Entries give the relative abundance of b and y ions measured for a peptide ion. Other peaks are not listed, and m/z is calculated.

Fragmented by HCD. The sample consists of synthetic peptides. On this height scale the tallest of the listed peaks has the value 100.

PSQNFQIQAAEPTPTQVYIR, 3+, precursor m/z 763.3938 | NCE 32
175.119,23.2 [y1]
185.092,3.2 [b2]
288.203,13.0 [y2]
313.151,8.3 [b3]
339.700,1.1 [y5(2+)]
390.224,0.8 [y6(2+)]
427.194,12.8 [b4]
438.751,39.4 [y7(2+)]
451.266,7.2 [y3]
489.274,3.6 [y8(2+)]
537.801,10.9 [y9(2+)]
550.335,20.2 [y4]
574.262,19.4 [b5]
602.322,10.5 [y10(2+)]
637.841,0.9 [y11(2+)]
678.393,8.1 [y5]
702.321,35.2 [b6]
737.388,3.5 [y13(2+)]
779.441,6.2 [y6]
815.405,18.5 [b7]
876.494,49.2 [y7]
943.463,7.8 [b8]
977.541,5.0 [y8]
988.515,5.3 [y17(2+)]
1014.500,10.1 [b9]
1052.545,1.3 [y18(2+)]
1074.594,100.0 [y9]
1085.537,1.7 [b10]
1203.637,14.3 [y10]
1214.580,4.4 [b11]
1274.674,3.8 [y11]
1345.711,7.4 [y12]
1473.770,0.6 [y13]

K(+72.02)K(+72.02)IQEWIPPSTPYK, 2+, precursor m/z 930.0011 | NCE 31
147.113,36.8 [y1]
310.176,3.4 [y2]
395.211,5.6 [y7(2+)]
401.239,46.1 [b2]
407.229,18.1 [y3]
508.277,21.3 [y4]
514.324,29.9 [b3]
642.382,15.0 [b4]
692.361,5.4 [y6]
771.425,21.9 [b5]
789.414,100.0 [y7]
902.498,16.7 [y8]
957.504,7.0 [b6]
1088.578,19.0 [y9]
1167.641,2.0 [b8]
1217.620,6.4 [y10]
1345.679,9.5 [y11]
1458.763,7.4 [y12]

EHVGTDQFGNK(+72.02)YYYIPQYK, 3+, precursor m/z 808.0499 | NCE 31
147.113,7.1 [y1]
267.109,24.8 [b2]
310.176,15.9 [y2]
320.140,2.4 [b6(2+)]
366.177,9.9 [b3]
423.199,1.3 [b4]
438.235,11.3 [y3]
524.246,19.9 [b5]
535.287,100.0 [y4]
569.284,1.8 [y8(2+)]
643.294,25.1 [b11(2+)]
648.372,13.5 [y5]
754.875,1.1 [y11(2+)]
767.332,13.8 [b7]
806.357,20.1 [b13(2+)]
811.435,12.8 [y6]
914.400,22.8 [b8]
971.422,0.9 [b9]
974.498,34.9 [y7]
1137.562,19.5 [y8]
1285.581,18.2 [b11]
1448.644,4.4 [b12]
1451.721,2.2 [y10]
1655.810,2.9 [y12]

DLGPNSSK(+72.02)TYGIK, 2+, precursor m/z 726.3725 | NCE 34
147.113,40.5 [y1]
229.118,36.3 [b2]
260.197,9.6 [y2]
286.140,8.6 [b3]
317.218,39.4 [y3]
383.193,1.7 [b4]
480.282,33.1 [y4]
497.235,4.6 [b5]
568.267,4.2 [b10(2+)]
581.329,42.1 [y5]
583.806,62.5 [y10(2+)]
584.267,3.3 [b6]
612.317,24.0 [y11(2+)]
781.445,33.2 [y6]
868.477,72.2 [y7]
955.509,100.0 [y8]
1069.552,79.7 [y9]
1166.605,40.2 [y10]
1223.627,43.9 [y11]

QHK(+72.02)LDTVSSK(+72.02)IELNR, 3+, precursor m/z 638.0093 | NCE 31
175.119,77.3 [y1]
233.624,1.6 [b3(2+)]
266.125,12.3 [b2]
289.162,17.3 [y2]
290.166,8.1 [b4(2+)]
322.690,6.1 [y5(2+)]
347.680,4.1 [b5(2+)]
398.203,2.4 [b6(2+)]
402.246,49.0 [y3]
422.748,6.9 [y6(2+)]
447.738,5.6 [b7(2+)]
466.241,18.0 [b3]
466.264,2.2 [y7(2+)]
491.254,3.2 [b8(2+)]
531.289,76.1 [y4]
579.325,6.1 [b4]
644.373,100.0 [y5]
691.370,2.0 [b11(2+)]
694.352,20.3 [b5]
795.400,28.4 [b6]
844.489,31.2 [y6]
869.455,3.5 [b14(2+)]
894.468,8.7 [b7]
931.521,48.4 [y7]
981.500,12.2 [b8]
1018.553,76.0 [y8]
1068.532,8.0 [b9]

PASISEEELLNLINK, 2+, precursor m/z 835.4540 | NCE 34
147.113,14.3 [y1]
169.097,61.4 [b2]
256.129,100.0 [b3]
261.156,62.2 [y2]
369.213,22.2 [b4]
374.240,18.5 [y3]
456.245,5.8 [b5]
487.324,13.7 [y4]
585.288,5.0 [b6]
601.367,28.5 [y5]
714.330,9.6 [b7]
714.451,18.2 [y6]
827.535,12.4 [y7]
843.373,14.7 [b8]
956.457,20.5 [b9]
956.578,13.2 [y8]
1069.541,9.3 [b10]
1085.620,16.4 [y9]
1183.584,8.9 [b11]
1214.663,13.8 [y10]
1301.695,42.6 [y11]
1414.779,4.8 [y12]
1501.811,15.2 [y13]

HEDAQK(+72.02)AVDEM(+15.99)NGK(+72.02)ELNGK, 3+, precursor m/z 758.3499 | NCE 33
147.113,17.2 [y1]
204.134,42.4 [y2]
267.109,12.6 [b2]
318.177,42.7 [y3]
382.136,6.1 [b3]
391.177,100.0 [b6(2+)]
426.696,20.6 [b7(2+)]
431.261,25.3 [y4]
453.173,10.1 [b4]
476.230,3.8 [b8(2+)]
539.763,4.4 [y9(2+)]
560.304,28.3 [y5]
581.231,53.6 [b5]
598.265,94.1 [b10(2+)]
760.420,9.3 [y6]
781.348,74.1 [b6]
817.441,32.4 [y7]
852.385,93.5 [b7]
931.484,28.5 [y8]
951.453,37.0 [b8]
1066.480,21.9 [b9]
1078.520,13.6 [y9]
1195.523,13.4 [b10]
1207.562,10.4 [y10]
1322.589,25.3 [y11]
1421.658,4.8 [y12]
1513.622,5.2 [b13]

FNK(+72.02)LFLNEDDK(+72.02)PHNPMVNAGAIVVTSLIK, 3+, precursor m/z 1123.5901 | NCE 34
147.113,7.8 [y1]
260.197,6.5 [y2]
262.119,11.9 [b2]
373.281,5.1 [y3]
460.313,6.7 [y4]
462.235,100.0 [b3]
561.361,16.2 [y5]
575.319,11.3 [b4]
660.429,15.5 [y6]
722.387,6.3 [b5]
759.497,12.0 [y7]
872.582,3.8 [y8]
882.495,3.6 [y17(2+)]
931.022,7.2 [y18(2+)]
1000.640,10.0 [y10]
1031.080,4.3 [y19(2+)]
1071.677,8.4 [y11]
1185.720,11.1 [y12]
1267.650,4.3 [y23(2+)]
1284.789,5.0 [y13]
1324.192,6.6 [y24(2+)]
1397.726,6.2 [y25(2+)]
1415.829,3.7 [y14]
1512.882,24.0 [y15]
1626.925,5.6 [y16]
1861.036,7.4 [y18]